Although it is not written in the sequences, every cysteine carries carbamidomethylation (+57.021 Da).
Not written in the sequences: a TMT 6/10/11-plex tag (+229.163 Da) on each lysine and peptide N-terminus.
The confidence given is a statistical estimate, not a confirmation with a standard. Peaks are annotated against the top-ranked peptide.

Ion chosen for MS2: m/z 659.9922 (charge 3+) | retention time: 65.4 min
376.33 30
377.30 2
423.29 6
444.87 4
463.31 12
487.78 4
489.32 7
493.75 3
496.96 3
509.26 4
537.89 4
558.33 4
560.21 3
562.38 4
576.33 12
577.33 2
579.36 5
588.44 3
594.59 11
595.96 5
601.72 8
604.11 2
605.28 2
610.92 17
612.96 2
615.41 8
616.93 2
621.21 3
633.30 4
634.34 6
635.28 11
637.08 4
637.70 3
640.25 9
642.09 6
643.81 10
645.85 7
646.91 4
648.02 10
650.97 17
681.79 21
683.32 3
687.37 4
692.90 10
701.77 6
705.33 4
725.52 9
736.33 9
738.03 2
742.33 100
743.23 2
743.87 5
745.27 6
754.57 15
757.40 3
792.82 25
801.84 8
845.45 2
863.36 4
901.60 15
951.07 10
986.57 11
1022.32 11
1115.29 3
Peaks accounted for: y1 (376.33), b7-98(2+) (444.87), y2 (489.32), b7(2+) (493.75), y7(2+) (496.96), b8-98(2+) (509.26), b9-98(2+) (537.89), y3 (576.33), y3 isotope (577.33), b10-98(2+) (588.44), b11-18(2+) (692.90), y4 (705.33), b12-18(2+) (736.33), b13(2+) or y13(2+) (801.84), y6-18 (845.45), b7 (986.57)
Peptide call: FAGS[+79.9663]AGWEGTESLK, probability 99%
PTMs: phosphorylation on S4; Error: -5.2 ppm; Intensity explained: 21%; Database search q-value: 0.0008; Protein match: Protein Red (IK, Q13123); Position in protein: 414-427

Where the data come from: The origin of the sample is Homo sapiens. Sample conditions: strain: HEK293T; material: cells; extract: phosphopeptide enrichment (Fe-NTA); fraction: 6. enzyme=trypsin. Instrument and fragmentation method: Orbitrap Fusion Lumos, CID. Fragment masses are of low resolution, good to about 0.5 m/z.